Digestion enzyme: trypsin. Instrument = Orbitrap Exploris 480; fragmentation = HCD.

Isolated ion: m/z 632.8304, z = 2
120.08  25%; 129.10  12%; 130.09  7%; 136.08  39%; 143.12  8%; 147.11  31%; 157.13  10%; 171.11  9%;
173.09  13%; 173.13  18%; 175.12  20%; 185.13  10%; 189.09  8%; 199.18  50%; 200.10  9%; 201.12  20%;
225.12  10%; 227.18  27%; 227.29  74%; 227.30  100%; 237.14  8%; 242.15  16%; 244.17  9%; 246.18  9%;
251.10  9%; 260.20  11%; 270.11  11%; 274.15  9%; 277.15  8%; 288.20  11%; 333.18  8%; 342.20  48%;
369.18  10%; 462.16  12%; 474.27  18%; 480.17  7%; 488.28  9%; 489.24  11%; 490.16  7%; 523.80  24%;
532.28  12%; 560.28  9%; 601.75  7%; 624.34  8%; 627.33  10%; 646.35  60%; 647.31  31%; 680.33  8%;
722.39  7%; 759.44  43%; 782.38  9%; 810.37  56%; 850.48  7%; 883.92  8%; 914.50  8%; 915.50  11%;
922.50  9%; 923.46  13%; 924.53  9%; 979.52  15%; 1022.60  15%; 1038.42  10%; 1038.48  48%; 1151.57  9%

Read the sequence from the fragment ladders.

The uncharged mass of the precursor at m/z 632.8304 (2+) is 1263.646 Da.

y series from the C-terminal end, starting value H2O + H+ (19.018):
y1 175.12: +156.10 = R
y? 489.24: +314.12 = perhaps Q + W (order unknown)
y? 560.28: +71.04 = A
y? 647.31: +87.03 = S
y? 810.37: +163.06 = Y
y? 923.46: +113.09 = L/I
y? 1038.48: +115.02 = D
y? 1151.57: +113.09 = L/I
From the end of the y ladder to the whole peptide (MH+): 113.08 = L/I

b ions: N-terminus first, starting mass one proton (1.007):
b2 227.18: +226.17 = a mass that would fit L/I + L/I
b3 342.20: +115.02 = D

That gives LLDLYSA(314.12 Da)R; these steps do not settle the rest. Read L as L or I.

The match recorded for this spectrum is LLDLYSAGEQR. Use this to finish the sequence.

The gap of 314.12 is GEQ, calculated 314.123.
Peptide mass: 1263.646 Da (calculated).

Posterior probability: 0.99
Fragment assignments:
y1+: 175.12
y4+: 489.24
y5+: 560.28
y6+: 647.31
y7+: 810.37
y8+: 923.46
y9+: 1038.48
y10+: 1151.57
b2+: 227.18
b3+: 342.20
a2+: 199.18
immonium Y: 136.08